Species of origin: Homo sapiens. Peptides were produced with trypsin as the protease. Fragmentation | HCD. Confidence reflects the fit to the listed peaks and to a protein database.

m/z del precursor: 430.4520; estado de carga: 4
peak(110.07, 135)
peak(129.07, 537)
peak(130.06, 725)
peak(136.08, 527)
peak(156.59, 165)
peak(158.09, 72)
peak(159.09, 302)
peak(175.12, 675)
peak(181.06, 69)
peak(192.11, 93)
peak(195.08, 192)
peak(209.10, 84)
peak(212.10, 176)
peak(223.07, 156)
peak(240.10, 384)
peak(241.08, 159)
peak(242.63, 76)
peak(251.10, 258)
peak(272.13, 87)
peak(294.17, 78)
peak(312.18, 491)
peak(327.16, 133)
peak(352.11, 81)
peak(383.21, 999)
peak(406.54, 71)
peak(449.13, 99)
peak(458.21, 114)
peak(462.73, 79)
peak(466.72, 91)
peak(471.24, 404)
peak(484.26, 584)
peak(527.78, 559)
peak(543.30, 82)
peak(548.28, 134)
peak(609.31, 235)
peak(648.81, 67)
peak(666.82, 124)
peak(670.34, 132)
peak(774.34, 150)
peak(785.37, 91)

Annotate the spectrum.
  175.12 y1
  312.18 y2
  156.59 y2^2+
  383.21 y3
  192.11 y3^2+
  484.26 y4
  242.63 y4^2+
  670.34 y5
  785.37 y6
  471.24 y7^2+
  527.78 y8^2+
  609.31 y9^2+
  406.54 y9^3+
  666.82 y10^2+
  158.09 y1-NH3
  294.17 y2-H2O
  327.16 y5-NH3^2+
  462.73 y7-NH3^2+
  240.10 b2-H2O
  241.08 b2-NH3
  209.10 AH internal
  272.13 RD internal
  458.21 RDW internal
  548.28 DYIR internal
  110.07 imm. H
  136.08 imm. Y
  159.09 imm. W

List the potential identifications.
EQEDYIRDWTAHR
Reliability: 99%
Could also be: n/a